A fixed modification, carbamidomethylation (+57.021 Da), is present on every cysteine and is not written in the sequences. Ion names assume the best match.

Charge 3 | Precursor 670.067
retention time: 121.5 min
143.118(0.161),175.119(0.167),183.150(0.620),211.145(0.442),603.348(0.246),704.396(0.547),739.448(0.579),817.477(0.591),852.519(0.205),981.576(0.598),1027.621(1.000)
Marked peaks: 175.119 y1 +R | 603.348 y5 | 704.396 y6 +T | 817.477 y7 +L | 1027.621 y9 +PL | 739.448 b7 | 981.576 b9 +LE | 183.150 internal PL-CO | 211.145 internal PL
Candidate peptides:
#1 DRLALLGLEPLLTELSVR (prob. 90%)
Monoisotopic mass: 2007.1728 Da; Intensity explained: 93%; Cleavages seen: 6 of 17; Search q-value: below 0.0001; Observed mass: 2007.179 Da; Residues the ladder does not order: D1-G7, L8-E9, P10-L11, E14-V17

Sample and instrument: The sample was taken from Microbacterium sp. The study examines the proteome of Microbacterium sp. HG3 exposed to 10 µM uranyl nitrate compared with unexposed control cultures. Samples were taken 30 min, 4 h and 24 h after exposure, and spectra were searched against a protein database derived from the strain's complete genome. The protein sample was treated with trypsin for digestion. The measurements were made on Q Exactive HF.